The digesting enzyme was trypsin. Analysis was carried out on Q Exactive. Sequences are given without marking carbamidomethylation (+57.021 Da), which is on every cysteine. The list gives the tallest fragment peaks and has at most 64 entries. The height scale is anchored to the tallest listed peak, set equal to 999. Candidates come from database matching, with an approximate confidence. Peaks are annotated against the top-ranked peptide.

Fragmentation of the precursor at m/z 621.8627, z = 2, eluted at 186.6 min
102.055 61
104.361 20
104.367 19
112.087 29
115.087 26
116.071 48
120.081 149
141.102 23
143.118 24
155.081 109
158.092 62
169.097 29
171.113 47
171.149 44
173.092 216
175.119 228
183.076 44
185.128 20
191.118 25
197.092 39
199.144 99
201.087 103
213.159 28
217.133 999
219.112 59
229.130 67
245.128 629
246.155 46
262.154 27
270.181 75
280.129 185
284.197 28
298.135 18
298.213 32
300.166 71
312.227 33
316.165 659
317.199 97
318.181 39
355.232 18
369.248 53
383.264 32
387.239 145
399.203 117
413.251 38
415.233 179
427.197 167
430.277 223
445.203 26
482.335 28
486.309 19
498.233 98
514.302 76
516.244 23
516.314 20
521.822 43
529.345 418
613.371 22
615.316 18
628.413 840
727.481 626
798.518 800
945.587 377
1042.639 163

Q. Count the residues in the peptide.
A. Number of residues: 12.

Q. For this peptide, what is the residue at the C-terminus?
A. Arginine, symbol R.

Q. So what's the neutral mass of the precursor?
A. That works out to 1241.711 Da: (m/z − 1.00728) × 2.

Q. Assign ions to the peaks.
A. 175.12 -> y1, 246.16 -> y2, 430.28 -> y4, 529.35 -> y5, 628.41 -> y6, 727.48 -> y7, 798.52 -> y8, 945.59 -> y9, 1042.64 -> y10, 521.82 -> y10²⁺, 201.09 -> b2, 445.20 -> b4, 516.24 -> b5, 615.32 -> b6, 158.09 -> y1-NH3, 229.13 -> y2-NH3, 300.17 -> y3-NH3, 413.25 -> y4-NH3, 183.08 -> b2-H2O, 280.13 -> b3-H2O, 427.20 -> b4-H2O, 498.23 -> b5-H2O, 102.06 -> a1, 173.09 -> a2, 141.10 -> int. AP-CO, 143.12 -> int. AV-CO, 169.10 -> int. AP, 171.11 -> int. AV, 171.15 -> int. VV-CO, 185.13 -> int. IA, 191.12 -> int. FA-CO, 199.14 -> int. VV, 213.16 -> int. VI, 217.13 -> int. PF-CO, 219.11 -> int. FA, 245.13 -> int. PF, 270.18 -> int. AVV, 284.20 -> int. VIA, 298.21 -> int. VVV, 312.23 -> int. VVI, 316.17 -> int. APF, 318.18 -> int. FAV, 355.23 -> int. VIAA, 369.25 -> int. AVVV, 383.26 -> int. VVIA, 415.23 -> int. PFAV, 514.30 -> int. PFAVV, 613.37 -> int. PFAVVV, 112.09 -> R-NH3 immonium, 120.08 -> F immonium

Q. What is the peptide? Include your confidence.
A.
#1 EAPFAVVVIAAR: 99%

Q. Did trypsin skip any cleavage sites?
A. There are none.